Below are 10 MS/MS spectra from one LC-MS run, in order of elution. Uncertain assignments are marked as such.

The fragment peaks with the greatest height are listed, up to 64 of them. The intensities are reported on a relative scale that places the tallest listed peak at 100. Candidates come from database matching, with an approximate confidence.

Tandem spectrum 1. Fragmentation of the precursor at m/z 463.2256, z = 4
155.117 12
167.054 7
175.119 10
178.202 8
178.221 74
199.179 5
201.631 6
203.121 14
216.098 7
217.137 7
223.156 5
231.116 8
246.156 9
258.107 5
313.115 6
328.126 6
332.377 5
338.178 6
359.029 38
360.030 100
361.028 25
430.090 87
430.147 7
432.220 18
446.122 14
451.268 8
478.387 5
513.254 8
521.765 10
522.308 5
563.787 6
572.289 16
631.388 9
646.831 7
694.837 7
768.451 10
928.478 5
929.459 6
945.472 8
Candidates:
1) VMSQNFTNC(cam)HTK(gg)IR	99%
Matched peaks:
155.117 12 n/a
167.054 7 n/a
175.119 10 y1+
178.202 8 n/a
178.221 74 n/a
199.179 5 n/a
201.631 6 n/a
203.121 14 a2+
216.098 7 n/a
217.137 7 n/a
223.156 5 n/a
231.116 8 b2+
246.156 9 n/a
258.107 5 n/a
313.115 6 n/a
328.126 6 n/a
332.377 5 n/a
338.178 6 n/a
359.029 38 n/a
360.030 100 n/a
361.028 25 n/a
430.090 87 n/a
430.147 7 n/a
432.220 18 n/a
446.122 14 n/a
451.268 8 n/a
478.387 5 n/a
513.254 8 y7-NH3++
521.765 10 y7++
522.308 5 n/a
563.787 6 n/a
572.289 16 y8++
631.388 9 y4+
646.831 7 n/a
694.837 7 n/a
768.451 10 y5+
928.478 5 y6+
929.459 6 n/a
945.472 8 n/a

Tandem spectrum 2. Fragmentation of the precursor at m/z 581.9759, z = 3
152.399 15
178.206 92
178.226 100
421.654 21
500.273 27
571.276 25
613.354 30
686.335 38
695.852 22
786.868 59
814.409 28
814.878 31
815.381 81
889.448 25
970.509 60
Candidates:
1) KLEELELDEQQK(gg)K	75%
2) KLEELELDEQQKK(gg)	10%
The fragments leave the site open.
Matched peaks, assuming the first:
152.399 15 n/a
178.206 92 n/a
178.226 100 n/a
421.654 21 n/a
500.273 27 b4+
571.276 25 n/a
613.354 30 b5+
686.335 38 n/a
695.852 22 n/a
786.868 59 n/a
814.409 28 n/a
814.878 31 n/a
815.381 81 n/a
889.448 25 y6+
970.509 60 b8+

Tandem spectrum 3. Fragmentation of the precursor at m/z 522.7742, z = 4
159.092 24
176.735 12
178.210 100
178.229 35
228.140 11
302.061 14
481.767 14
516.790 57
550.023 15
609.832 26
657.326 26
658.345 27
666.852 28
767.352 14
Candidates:
1) QQTDIAVNWAGGLHHAK(gg)K	45%
2) QQTDIAVNWAGGLHHAKK(gg)	15%
The fragments leave the site open.
Matched peaks, assuming the first:
159.092 24 immonium W
176.735 12 n/a
178.210 100 n/a
178.229 35 n/a
228.140 11 n/a
302.061 14 n/a
481.767 14 n/a
516.790 57 y9++
550.023 15 n/a
609.832 26 y10++
657.326 26 b6+
658.345 27 y11-NH3++
666.852 28 y11++
767.352 14 n/a

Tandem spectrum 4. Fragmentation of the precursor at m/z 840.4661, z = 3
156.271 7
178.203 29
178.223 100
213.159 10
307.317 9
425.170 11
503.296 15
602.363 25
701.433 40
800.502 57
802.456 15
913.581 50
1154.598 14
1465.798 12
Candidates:
1) IVADKDYSVTANSK(gg)IVVVTAGVR	70%
2) IVADK(gg)DYSVTANSKIVVVTAGVR	20%
The fragments leave the site open.
Matched peaks, assuming the first:
156.271 7 n/a
178.203 29 n/a
178.223 100 n/a
213.159 10 b2+
307.317 9 n/a
425.170 11 n/a
503.296 15 y5+
602.363 25 y6+
701.433 40 y7+
800.502 57 y8+
802.456 15 n/a
913.581 50 y9+
1154.598 14 n/a
1465.798 12 n/a

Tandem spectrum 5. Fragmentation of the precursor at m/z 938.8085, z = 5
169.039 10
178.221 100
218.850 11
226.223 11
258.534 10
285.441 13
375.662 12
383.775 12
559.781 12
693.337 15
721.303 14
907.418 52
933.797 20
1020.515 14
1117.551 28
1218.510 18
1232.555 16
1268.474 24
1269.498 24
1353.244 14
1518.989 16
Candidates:
1) GYIWNYGAIPQTWEDPGHNDK(gg)HTGC(cam)C(cam)GDNDPIDVC(cam)EIGSK	60%
Matched peaks:
169.039 10 n/a
178.221 100 n/a
218.850 11 n/a
226.223 11 n/a
258.534 10 n/a
285.441 13 n/a
375.662 12 n/a
383.775 12 n/a
559.781 12 n/a
693.337 15 y6+
721.303 14 n/a
907.418 52 y8+
933.797 20 n/a
1020.515 14 y9+
1117.551 28 y10+
1218.510 18 n/a
1232.555 16 n/a
1268.474 24 n/a
1269.498 24 n/a
1353.244 14 n/a
1518.989 16 n/a

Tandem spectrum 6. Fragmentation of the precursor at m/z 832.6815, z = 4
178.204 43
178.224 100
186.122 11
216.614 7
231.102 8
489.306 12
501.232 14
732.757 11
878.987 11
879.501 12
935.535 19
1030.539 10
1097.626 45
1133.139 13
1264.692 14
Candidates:
1) DATNVGDEGGFAPNILENK(gg)EGLELLKTAIGK	35%
2) DATNVGDEGGFAPNILENKEGLELLK(gg)TAIGK	25%
The fragments leave the site open.
Matched peaks, assuming the first:
178.204 43 n/a
178.224 100 n/a
186.122 11 y2-H2O+
216.614 7 n/a
231.102 8 n/a
489.306 12 y5+
501.232 14 b5+
732.757 11 n/a
878.987 11 y15++
879.501 12 n/a
935.535 19 y16++
1030.539 10 n/a
1097.626 45 y19++
1133.139 13 y20++
1264.692 14 n/a

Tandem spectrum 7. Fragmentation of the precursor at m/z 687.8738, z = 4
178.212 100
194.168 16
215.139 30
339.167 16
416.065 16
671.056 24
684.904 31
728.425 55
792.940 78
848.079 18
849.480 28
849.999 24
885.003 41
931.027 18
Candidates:
1) ELNYFAK(gg)ALESPERPFLAILGGAK	90%
Matched peaks:
178.212 100 n/a
194.168 16 n/a
215.139 30 a2+
339.167 16 b3-H2O+
416.065 16 n/a
671.056 24 y18+++
684.904 31 y13++
728.425 55 y14++
792.940 78 y15++
848.079 18 n/a
849.480 28 y16++
849.999 24 n/a
885.003 41 y17++
931.027 18 n/a

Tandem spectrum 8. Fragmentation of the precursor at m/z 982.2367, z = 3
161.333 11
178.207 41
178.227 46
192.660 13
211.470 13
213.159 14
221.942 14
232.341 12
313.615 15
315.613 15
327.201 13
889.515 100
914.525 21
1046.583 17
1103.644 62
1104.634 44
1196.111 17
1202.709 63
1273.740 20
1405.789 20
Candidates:
1) LVNLQHLDLLNNK(gg)LVTLPVSFAQLK	90%
Matched peaks:
161.333 11 n/a
178.207 41 n/a
178.227 46 n/a
192.660 13 n/a
211.470 13 n/a
213.159 14 b2+
221.942 14 n/a
232.341 12 n/a
313.615 15 n/a
315.613 15 n/a
327.201 13 b3+
889.515 100 y8+
914.525 21 n/a
1046.583 17 b9+
1103.644 62 y10+
1104.634 44 n/a
1196.111 17 n/a
1202.709 63 y11+
1273.740 20 b11+
1405.789 20 n/a

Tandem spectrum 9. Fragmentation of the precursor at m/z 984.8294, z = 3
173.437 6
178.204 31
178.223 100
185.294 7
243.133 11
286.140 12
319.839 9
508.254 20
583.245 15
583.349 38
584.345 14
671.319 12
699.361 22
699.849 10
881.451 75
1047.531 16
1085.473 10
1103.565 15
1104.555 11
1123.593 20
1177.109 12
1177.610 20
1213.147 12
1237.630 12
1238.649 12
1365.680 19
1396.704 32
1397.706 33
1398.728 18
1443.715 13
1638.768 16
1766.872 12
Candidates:
1) GDLENAFLNLVQC(cam)IQNK(gg)PLYFADR	90%
Matched peaks:
173.437 6 n/a
178.204 31 n/a
178.223 100 n/a
185.294 7 n/a
243.133 11 n/a
286.140 12 b3+
319.839 9 n/a
508.254 20 y4+
583.245 15 b6-NH3+
583.349 38 n/a
584.345 14 n/a
671.319 12 y5+
699.361 22 n/a
699.849 10 n/a
881.451 75 y7+
1047.531 16 n/a
1085.473 10 n/a
1103.565 15 y17++
1104.555 11 n/a
1123.593 20 y8+
1177.109 12 y18++
1177.610 20 y18++ isotope
1213.147 12 n/a
1237.630 12 y9+
1238.649 12 n/a
1365.680 19 y10+
1396.704 32 n/a
1397.706 33 n/a
1398.728 18 n/a
1443.715 13 n/a
1638.768 16 n/a
1766.872 12 y13+

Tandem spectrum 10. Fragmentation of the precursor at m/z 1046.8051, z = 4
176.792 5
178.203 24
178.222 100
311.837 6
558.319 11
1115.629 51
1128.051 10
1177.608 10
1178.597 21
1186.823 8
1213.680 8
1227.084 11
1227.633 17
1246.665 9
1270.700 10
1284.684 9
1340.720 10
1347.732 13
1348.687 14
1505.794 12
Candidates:
1) GFK(gg)DQIYDIFQKLNSNTQVVLLSATMPSDVLEVTKK	40%
2) GFKDQIYDIFQK(gg)LNSNTQVVLLSATMPSDVLEVTKK	15%
The fragments leave the site open.
Matched peaks, assuming the first:
176.792 5 n/a
178.203 24 n/a
178.222 100 n/a
311.837 6 n/a
558.319 11 y10++
1115.629 51 y10+
1128.051 10 b18++
1177.608 10 b19++
1178.597 21 n/a
1186.823 8 n/a
1213.680 8 n/a
1227.084 11 n/a
1227.633 17 n/a
1246.665 9 y11+
1270.700 10 n/a
1284.684 9 n/a
1340.720 10 n/a
1347.732 13 y12+
1348.687 14 n/a
1505.794 12 y14+

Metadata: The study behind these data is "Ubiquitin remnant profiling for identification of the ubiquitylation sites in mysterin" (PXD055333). Source species: Homo sapiens. Conditions of this sample: strain: HEK293T; material: cells; genotype: mysterin RING finger and RZ finger mutant (H4014N/H4509A) overexpression; extract: K-ε-GG ubiquitin remnant peptide enrichment. Digestion enzyme: trypsin. Instrument and fragmentation method: Orbitrap Fusion Lumos, HCD.